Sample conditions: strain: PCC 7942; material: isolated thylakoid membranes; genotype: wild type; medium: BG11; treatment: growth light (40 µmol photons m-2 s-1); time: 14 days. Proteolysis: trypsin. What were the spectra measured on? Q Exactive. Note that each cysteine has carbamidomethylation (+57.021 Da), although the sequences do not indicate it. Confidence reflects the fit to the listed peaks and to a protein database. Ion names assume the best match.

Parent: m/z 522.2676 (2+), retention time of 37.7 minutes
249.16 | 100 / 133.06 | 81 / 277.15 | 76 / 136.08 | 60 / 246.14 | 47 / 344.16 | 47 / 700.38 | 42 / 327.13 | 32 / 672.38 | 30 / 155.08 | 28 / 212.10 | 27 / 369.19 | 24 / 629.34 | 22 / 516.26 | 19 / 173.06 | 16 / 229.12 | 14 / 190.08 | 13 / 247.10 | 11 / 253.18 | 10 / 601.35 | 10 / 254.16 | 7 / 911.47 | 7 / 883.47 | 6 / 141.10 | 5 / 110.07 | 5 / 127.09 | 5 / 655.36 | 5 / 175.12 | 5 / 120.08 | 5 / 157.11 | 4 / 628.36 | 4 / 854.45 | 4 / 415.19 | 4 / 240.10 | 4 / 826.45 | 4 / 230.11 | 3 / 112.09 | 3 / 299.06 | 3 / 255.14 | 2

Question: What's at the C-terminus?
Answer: N, asparagine.

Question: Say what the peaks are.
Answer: y1 133.06; y2 190.08; y3 247.10; y4 344.16; y5 415.19; b2 254.16; b3 369.19; b4 516.26; b5 629.34; b6 700.38; b8 854.45; b9 911.47; y2-NH3 173.06; y4-NH3 327.13; a5 601.35; a6 672.38; a8 826.45; a9 883.47; internal-PG-CO 127.09; internal-PG 155.08; internal-PGG 212.10; Imm-R-NH3 112.09; Imm-F 120.08

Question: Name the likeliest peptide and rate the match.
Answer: RPDFIAPGGN (confidence 99%)

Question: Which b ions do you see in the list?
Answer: b2, b3, b4, b5, b6, b8 and b9.

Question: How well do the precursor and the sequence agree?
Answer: Error +1.0 ppm vs. calculated m/z 522.2671.